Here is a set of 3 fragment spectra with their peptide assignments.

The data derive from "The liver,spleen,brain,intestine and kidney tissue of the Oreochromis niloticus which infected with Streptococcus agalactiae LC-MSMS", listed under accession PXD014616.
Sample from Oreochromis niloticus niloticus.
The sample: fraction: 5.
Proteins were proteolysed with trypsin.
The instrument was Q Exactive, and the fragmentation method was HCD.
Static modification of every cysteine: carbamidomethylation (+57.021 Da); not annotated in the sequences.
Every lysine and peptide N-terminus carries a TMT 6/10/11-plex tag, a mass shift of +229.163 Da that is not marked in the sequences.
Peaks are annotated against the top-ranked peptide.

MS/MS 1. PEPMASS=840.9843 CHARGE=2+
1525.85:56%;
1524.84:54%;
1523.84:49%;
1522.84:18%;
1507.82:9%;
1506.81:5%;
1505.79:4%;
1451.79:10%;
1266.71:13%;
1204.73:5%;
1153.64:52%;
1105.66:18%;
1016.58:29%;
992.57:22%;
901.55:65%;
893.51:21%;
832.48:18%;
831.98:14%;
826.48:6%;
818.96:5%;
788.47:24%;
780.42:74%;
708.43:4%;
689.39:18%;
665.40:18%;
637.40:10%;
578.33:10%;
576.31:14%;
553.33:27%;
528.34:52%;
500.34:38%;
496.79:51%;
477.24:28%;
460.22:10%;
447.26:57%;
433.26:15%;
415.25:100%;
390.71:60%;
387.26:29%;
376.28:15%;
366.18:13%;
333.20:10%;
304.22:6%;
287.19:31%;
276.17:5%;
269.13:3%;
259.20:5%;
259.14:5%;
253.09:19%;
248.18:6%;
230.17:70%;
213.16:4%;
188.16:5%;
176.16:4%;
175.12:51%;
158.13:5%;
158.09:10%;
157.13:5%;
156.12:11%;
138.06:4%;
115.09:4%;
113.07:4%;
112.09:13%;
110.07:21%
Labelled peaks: {"175.12": "y1", "276.17": "y2", "477.24": "y5", "576.31": "y6", "689.39": "y7", "788.47": "y8", "901.55": "y9", "1016.58": "y10", "1153.64": "y11", "1266.71": "y12", "287.19": "b1", "415.25": "b2", "528.34": "b3", "665.40": "b4", "780.42": "b5", "893.51": "b6", "992.57": "b7", "496.79": "b7++", "1105.66": "b8", "553.33": "b8++", "1204.73": "b9", "158.09": "y1-NH3", "259.14": "y2-NH3", "460.22": "y5-NH3", "259.20": "a1", "387.26": "a2", "500.34": "a3", "637.40": "a4", "831.98": "precursor-H2O++", "832.48": "precursor-NH3++", "213.16": "internal-IV", "253.09": "internal-HD", "366.18": "internal-IHD", "110.07": "imm(H)", "112.09": "imm(R-NH3)", "230.17": "whole tag"}
Rank 1: GQIHDIVLVGGSTR - near certain, 99%
Modifications: only the fixed ones | Precursor mass error: +1.1 ppm | Share of listed intensity explained: 69% | Bond coverage: 11 of 13 | Protein: Heat shock protein 8 (HSPA8, A0A669ET77)

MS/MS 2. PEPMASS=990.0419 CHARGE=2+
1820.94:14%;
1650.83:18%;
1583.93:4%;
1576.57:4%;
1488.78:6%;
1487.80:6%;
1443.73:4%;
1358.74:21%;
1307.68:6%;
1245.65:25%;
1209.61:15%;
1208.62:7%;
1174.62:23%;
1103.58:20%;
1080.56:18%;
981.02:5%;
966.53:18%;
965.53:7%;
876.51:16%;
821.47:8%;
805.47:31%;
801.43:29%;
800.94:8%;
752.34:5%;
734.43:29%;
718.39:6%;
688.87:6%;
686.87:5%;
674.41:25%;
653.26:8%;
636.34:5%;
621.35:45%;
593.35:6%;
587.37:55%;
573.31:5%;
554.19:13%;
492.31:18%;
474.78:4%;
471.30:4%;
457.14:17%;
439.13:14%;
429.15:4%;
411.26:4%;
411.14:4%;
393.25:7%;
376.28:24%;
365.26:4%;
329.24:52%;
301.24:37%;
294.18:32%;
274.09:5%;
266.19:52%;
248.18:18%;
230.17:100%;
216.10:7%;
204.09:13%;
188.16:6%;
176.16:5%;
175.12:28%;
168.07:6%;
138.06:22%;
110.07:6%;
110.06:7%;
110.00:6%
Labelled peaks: {"175.12": "y1", "718.39": "y7", "1103.58": "y12", "1174.62": "y13", "1245.65": "y14", "1358.74": "y15", "1487.80": "y16", "1650.83": "y17", "329.24": "b1", "492.31": "b2", "621.35": "b3", "734.43": "b4", "805.47": "b5", "876.51": "b6", "301.24": "a1", "593.35": "a3", "981.02": "precursor-H2O++", "216.10": "internal-GGT", "230.17": "whole tag"}
Rank 1: VYELAAGGTAVGTGLNTR - very likely, 90%
Modifications: only the fixed ones | Precursor mass error: +0.3 ppm | Share of listed intensity explained: 47% | Bond coverage: 8 of 17 | Protein: Fumarate hydratase, mitochondrial (FH, I3KYC9)

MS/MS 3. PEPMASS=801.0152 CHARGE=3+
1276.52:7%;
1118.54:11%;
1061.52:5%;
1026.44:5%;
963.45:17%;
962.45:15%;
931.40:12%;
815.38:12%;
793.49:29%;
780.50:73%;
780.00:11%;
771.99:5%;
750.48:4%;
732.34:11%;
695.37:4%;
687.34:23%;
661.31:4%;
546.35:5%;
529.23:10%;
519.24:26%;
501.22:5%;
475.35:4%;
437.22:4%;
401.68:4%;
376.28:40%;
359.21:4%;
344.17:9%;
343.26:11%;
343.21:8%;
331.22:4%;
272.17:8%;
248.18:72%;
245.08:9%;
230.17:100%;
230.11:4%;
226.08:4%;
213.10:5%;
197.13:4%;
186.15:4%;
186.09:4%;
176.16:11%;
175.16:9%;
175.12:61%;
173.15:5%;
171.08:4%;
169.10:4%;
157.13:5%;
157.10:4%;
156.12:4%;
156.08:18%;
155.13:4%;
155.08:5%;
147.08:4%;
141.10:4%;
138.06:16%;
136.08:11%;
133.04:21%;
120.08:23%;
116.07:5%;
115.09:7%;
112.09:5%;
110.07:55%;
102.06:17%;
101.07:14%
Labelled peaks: {"175.12": "y1", "437.22": "y3", "661.31": "y5", "732.34": "y6", "1026.44": "y8", "359.21": "b1", "519.24": "b2", "687.34": "b4", "931.40": "b6", "1276.52": "b10", "815.38": "y7-CH4SO", "962.45": "y8-CH4SO", "1061.52": "y9-CH4SO", "1118.54": "y10-CH4SO", "331.22": "a1", "186.09": "internal-GAG", "102.06": "imm(E)", "110.07": "imm(H)", "112.09": "imm(R-NH3)", "120.08": "imm(F)", "133.04": "imm(C(cam))", "230.17": "whole tag", "963.45": "y8-CH4SO isotope"}
Rank 1: ECPADECGAGVFM[Oxidation]ASHFDR - near certain, 99%
Modifications: oxidation on M13 | Precursor mass error: +4.2 ppm | Share of listed intensity explained: 49% | Bond coverage: 10 of 18 | Protein: Ubiquitin-ribosomal protein eS31 fusion protein (rps27a, I3KGK5)